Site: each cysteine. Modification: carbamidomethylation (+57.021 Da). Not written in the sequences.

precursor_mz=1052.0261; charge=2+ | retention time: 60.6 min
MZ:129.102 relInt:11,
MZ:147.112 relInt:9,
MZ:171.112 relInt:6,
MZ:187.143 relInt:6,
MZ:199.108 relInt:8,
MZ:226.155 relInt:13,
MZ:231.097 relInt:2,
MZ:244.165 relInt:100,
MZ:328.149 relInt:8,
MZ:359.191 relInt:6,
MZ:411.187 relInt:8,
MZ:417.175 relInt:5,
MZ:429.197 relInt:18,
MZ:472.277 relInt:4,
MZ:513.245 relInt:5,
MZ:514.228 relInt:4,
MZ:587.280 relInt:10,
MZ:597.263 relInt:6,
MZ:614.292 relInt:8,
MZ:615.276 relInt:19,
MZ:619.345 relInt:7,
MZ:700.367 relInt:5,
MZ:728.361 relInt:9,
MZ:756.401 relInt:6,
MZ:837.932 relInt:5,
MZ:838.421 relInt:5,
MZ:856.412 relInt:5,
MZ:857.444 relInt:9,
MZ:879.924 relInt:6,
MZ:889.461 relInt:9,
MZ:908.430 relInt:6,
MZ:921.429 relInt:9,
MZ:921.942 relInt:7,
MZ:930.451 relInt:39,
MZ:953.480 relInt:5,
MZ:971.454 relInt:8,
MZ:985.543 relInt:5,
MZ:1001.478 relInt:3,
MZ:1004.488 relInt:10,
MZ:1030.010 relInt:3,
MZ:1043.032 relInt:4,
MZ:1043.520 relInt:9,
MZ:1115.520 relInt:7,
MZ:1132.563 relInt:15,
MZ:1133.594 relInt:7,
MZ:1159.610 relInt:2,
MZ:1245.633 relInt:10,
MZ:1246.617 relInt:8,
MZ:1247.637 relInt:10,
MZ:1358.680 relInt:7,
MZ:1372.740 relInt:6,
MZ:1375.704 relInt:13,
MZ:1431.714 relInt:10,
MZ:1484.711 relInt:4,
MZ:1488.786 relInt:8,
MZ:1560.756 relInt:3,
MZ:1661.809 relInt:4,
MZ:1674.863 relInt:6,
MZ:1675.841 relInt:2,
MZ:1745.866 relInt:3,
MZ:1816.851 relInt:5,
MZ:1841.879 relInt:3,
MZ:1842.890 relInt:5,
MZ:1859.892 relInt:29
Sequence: TPTEWIQDFKTHFLDPK (98%)
PTMs: none
Precursor error: -4.6 ppm
Share of listed intensity explained: 76%
Cleavages seen: 14 of 16
Protein: Acyl-coenzyme A thioesterase THEM4 (THEM4, Q5T1C6)
Organism: Homo sapiens
Measured neutral mass: 2102.038 Da
Fragment matches:
MZ:129.102 relInt:11 annotation:y1-18,
MZ:147.112 relInt:9 annotation:y1,
MZ:171.112 relInt:6 annotation:a2,
MZ:187.143 relInt:6 annotation:?,
MZ:199.108 relInt:8 annotation:b2,
MZ:226.155 relInt:13 annotation:y2-18,
MZ:231.097 relInt:2 annotation:internal TE,
MZ:244.165 relInt:100 annotation:y2,
MZ:328.149 relInt:8 annotation:internal PTE,
MZ:359.191 relInt:6 annotation:y3,
MZ:411.187 relInt:8 annotation:b4-18,
MZ:417.175 relInt:5 annotation:internal TEW,
MZ:429.197 relInt:18 annotation:b4,
MZ:472.277 relInt:4 annotation:y4,
MZ:513.245 relInt:5 annotation:internal HFLD,
MZ:514.228 relInt:4 annotation:internal PTEW,
MZ:587.280 relInt:10 annotation:a5,
MZ:597.263 relInt:6 annotation:b5-18,
MZ:614.292 relInt:8 annotation:?,
MZ:615.276 relInt:19 annotation:b5,
MZ:619.345 relInt:7 annotation:y5,
MZ:700.367 relInt:5 annotation:a6,
MZ:728.361 relInt:9 annotation:b6,
MZ:756.401 relInt:6 annotation:y6,
MZ:837.932 relInt:5 annotation:y13(2+),
MZ:838.421 relInt:5 annotation:?,
MZ:856.412 relInt:5 annotation:b7,
MZ:857.444 relInt:9 annotation:y7,
MZ:879.924 relInt:6 annotation:?,
MZ:889.461 relInt:9 annotation:?,
MZ:908.430 relInt:6 annotation:?,
MZ:921.429 relInt:9 annotation:?,
MZ:921.942 relInt:7 annotation:b15-17(2+),
MZ:930.451 relInt:39 annotation:b15(2+),
MZ:953.480 relInt:5 annotation:?,
MZ:971.454 relInt:8 annotation:b8,
MZ:985.543 relInt:5 annotation:y8,
MZ:1001.478 relInt:3 annotation:?,
MZ:1004.488 relInt:10 annotation:?,
MZ:1030.010 relInt:3 annotation:?,
MZ:1043.032 relInt:4 annotation:p-18(2+),
MZ:1043.520 relInt:9 annotation:p-17(2+),
MZ:1115.520 relInt:7 annotation:?,
MZ:1132.563 relInt:15 annotation:?,
MZ:1133.594 relInt:7 annotation:?,
MZ:1159.610 relInt:2 annotation:?,
MZ:1245.633 relInt:10 annotation:?,
MZ:1246.617 relInt:8 annotation:b10,
MZ:1247.637 relInt:10 annotation:y10,
MZ:1358.680 relInt:7 annotation:y11-17,
MZ:1372.740 relInt:6 annotation:?,
MZ:1375.704 relInt:13 annotation:y11,
MZ:1431.714 relInt:10 annotation:?,
MZ:1484.711 relInt:4 annotation:b12,
MZ:1488.786 relInt:8 annotation:y12,
MZ:1560.756 relInt:3 annotation:?,
MZ:1661.809 relInt:4 annotation:?,
MZ:1674.863 relInt:6 annotation:y13,
MZ:1675.841 relInt:2 annotation:?,
MZ:1745.866 relInt:3 annotation:?,
MZ:1816.851 relInt:5 annotation:?,
MZ:1841.879 relInt:3 annotation:b15-18,
MZ:1842.890 relInt:5 annotation:b15-17,
MZ:1859.892 relInt:29 annotation:b15

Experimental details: The sample comes from Homo sapiens. The protease here was trypsin. Fragmentation = HCD.